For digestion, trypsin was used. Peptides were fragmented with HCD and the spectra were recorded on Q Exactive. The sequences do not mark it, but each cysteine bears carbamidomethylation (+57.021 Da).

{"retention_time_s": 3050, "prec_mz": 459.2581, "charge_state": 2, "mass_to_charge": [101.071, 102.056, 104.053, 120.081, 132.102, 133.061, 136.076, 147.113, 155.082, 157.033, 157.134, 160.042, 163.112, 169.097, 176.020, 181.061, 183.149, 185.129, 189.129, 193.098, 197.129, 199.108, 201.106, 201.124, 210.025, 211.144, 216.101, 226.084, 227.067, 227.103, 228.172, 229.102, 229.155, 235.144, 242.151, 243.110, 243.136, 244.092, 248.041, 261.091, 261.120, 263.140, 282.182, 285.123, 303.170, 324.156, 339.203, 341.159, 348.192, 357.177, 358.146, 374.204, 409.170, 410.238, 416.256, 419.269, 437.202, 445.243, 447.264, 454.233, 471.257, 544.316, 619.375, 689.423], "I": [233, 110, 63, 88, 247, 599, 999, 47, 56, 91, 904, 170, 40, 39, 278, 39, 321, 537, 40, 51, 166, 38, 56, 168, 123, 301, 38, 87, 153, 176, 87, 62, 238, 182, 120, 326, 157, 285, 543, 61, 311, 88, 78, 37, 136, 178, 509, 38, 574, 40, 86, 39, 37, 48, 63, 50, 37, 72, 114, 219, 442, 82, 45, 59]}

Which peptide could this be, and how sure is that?
  AIYVPLQN [near certain, 99%]

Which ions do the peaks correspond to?
101.071 is immonium Q, 133.061 is y1, 136.076 is immonium Y, 157.134 is a2, 183.149 is internal PL-28, 185.129 is b2, 197.129 is internal VP, 211.144 is internal PL, 235.144 is internal YV-28, 242.151 is internal LQ, 243.110 is y2-18, 244.092 is y2-17, 261.120 is y2, 263.140 is internal YV, 339.203 is internal PLQ, 348.192 is b3, 357.177 is y3-17, 374.204 is y3, 419.269 is a4, 447.264 is b4, 454.233 is y4-17, 471.257 is y4, 544.316 is b5

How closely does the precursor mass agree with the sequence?
Theoretical m/z 459.2582; mass error -0.2 ppm.

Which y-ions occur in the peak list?
y1, y2, y3 and y4.

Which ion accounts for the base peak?
That's immonium Y at m/z 136.076, in other words the immonium ion of tyrosine.